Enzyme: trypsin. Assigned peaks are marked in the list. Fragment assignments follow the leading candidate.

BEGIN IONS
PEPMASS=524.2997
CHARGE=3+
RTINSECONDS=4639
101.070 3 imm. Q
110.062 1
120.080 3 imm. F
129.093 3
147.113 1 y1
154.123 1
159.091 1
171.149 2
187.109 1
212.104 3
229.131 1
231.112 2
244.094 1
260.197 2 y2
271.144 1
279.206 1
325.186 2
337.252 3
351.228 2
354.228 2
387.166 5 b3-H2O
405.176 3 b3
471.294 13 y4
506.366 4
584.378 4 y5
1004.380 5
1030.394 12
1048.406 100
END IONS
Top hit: EFQIIDQLLPNLK (confidence 90%)
Modified residues: none; Formula: C73H119N17O21; Theoretical neutral mass: 1569.8766 Da; Precursor error: +0.4 ppm; Bonds covered: 5 of 12; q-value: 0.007; Precursor neutral mass: 1569.877 Da; Order taken from the database: E1-Q3, I4-L8, P10-N11